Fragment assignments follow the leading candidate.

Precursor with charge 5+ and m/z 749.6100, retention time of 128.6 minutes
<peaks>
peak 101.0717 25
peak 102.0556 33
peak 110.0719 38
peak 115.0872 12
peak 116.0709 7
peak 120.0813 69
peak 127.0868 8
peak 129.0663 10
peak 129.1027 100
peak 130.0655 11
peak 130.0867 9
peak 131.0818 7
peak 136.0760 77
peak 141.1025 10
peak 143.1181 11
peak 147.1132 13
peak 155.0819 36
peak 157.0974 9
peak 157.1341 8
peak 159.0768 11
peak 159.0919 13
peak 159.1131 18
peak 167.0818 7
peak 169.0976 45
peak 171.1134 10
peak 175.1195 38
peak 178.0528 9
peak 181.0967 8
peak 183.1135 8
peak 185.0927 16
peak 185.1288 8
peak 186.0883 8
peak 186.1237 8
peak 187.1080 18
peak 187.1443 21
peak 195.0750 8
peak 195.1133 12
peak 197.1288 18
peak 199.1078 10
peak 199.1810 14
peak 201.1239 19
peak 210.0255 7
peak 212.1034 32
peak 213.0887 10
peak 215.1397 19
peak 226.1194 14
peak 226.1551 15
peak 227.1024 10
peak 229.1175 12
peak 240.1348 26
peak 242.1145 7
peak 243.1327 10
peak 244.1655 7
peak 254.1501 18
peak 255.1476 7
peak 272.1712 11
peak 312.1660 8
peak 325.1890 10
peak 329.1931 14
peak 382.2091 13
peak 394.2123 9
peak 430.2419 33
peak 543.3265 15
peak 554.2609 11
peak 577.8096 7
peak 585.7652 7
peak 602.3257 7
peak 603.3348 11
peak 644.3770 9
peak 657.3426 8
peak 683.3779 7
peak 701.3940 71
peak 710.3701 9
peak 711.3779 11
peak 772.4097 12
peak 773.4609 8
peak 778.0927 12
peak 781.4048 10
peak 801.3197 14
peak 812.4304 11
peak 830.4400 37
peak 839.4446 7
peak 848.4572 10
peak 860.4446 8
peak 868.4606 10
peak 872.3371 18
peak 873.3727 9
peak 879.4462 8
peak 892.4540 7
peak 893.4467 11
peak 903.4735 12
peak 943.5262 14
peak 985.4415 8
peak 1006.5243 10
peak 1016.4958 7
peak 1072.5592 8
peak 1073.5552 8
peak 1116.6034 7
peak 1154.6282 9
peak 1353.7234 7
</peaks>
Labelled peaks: 175.1195 [y1 +R]; 272.1712 [y2 +P]; 329.1931 [y3 +G]; 430.2419 [y4 +T]; 543.3265 [y5 +L]; 644.3770 [y6 +T]; 701.3940 [y7 +G]; 830.4400 [y8 +E]; 943.5262 [y9 +L]; 1154.6282 [y11 +PN]; 577.8096 [y11^2+]; 1006.5243 [y19^2+]; 187.1080 [b2 +VS]; 255.1476 [y2-NH3]; 312.1660 [y3-NH3]; 683.3779 [y7-H2O]; 812.4304 [y8-H2O]; 169.0976 [b2-H2O]; 240.1348 [b3-H2O]; 394.2123 [b5-H2O]; 892.4540 [b10-H2O]; 893.4467 [b10-NH3]; 159.1131 [a2]; 226.1194 [internal APG]; 254.1501 [internal PGV]; 325.1890 [internal PQV]; 382.2091 [internal PGVQ]; 554.2609 [internal PGVQGD]; 101.0717 [imm(Q)]; 102.0556 [imm(E)]
Peptide call: VSAPGVQGDVKGPQVALKGSRVDIETPNLEGTLTGPR isolated at M+1
Assignment confidence: very likely, 90%
Mods: none; Matched intensity: 36%; Bonds covered: 12 of 36; Protein match: Neuroblast differentiation-associated protein AHNAK (AHNAK, Q09666); Protein positions: 520-556; Protein's organism: Homo sapiens; Precursor neutral mass: 3743.014 Da (M+1 peak)

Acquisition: The material is from Homo sapiens. The digest was prepared with trypsin. The fragmentation method was HCD.